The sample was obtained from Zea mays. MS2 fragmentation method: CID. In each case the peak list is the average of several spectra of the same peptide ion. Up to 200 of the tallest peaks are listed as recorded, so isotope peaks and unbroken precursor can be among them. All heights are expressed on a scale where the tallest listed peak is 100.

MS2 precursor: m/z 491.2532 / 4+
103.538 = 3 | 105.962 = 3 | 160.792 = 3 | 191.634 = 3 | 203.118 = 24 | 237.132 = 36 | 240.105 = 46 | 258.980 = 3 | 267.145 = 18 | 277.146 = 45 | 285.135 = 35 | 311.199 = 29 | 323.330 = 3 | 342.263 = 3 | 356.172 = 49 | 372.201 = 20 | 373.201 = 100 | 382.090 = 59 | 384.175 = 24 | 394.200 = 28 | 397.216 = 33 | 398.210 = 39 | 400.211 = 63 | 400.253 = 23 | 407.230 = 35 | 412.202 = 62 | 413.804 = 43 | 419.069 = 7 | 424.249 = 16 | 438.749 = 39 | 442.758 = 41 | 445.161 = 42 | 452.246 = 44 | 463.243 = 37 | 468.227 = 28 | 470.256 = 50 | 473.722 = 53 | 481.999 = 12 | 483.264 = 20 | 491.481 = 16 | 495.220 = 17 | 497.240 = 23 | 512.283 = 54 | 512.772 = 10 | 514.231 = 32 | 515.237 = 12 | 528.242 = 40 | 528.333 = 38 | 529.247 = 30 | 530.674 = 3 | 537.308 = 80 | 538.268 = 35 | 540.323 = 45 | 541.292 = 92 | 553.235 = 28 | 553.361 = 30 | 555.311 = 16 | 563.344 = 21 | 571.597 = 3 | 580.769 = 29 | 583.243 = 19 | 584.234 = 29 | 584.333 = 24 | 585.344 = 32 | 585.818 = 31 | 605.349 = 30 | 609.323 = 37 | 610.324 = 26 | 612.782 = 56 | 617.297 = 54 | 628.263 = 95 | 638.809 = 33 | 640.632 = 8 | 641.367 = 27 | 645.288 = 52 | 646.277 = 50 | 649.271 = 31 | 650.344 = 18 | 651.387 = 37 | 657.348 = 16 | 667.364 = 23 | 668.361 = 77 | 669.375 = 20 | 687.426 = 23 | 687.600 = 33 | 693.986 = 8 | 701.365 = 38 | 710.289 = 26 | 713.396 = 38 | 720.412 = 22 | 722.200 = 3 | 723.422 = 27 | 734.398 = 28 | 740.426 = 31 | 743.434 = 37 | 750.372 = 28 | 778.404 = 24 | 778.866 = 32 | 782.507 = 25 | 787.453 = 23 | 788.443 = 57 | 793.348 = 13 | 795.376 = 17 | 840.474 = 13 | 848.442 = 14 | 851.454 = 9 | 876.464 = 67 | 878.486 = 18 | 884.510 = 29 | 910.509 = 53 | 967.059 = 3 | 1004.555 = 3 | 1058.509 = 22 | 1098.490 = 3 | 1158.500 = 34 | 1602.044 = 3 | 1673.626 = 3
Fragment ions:
m/z 373.201: y_3
m/z 470.256: y_4
m/z 541.292: y_5
m/z 876.464: y_8
m/z 438.749: y_8(2+)
m/z 512.283: y_9(2+)
m/z 585.818: y_10(2+)
m/z 645.288: b_5
m/z 795.376: b_13(2+)
m/z 356.172: y_3-17
m/z 452.246: y_4-18
m/z 650.344: y_11-18(2+)
m/z 398.210: b_3-18
m/z 628.263: b_5-17
m/z 617.297: a_5
m/z 407.230: internal-HVVA
m/z 483.264: internal-FHVV
Suggested sequence: KTWNDFFFHVVAPPEK
Certainty: good
Lower-ranked matches: none found
Calculated monoisotopic mass: 1960.9836 Da
Matched intensity: 24%
Bond coverage: 7 of 15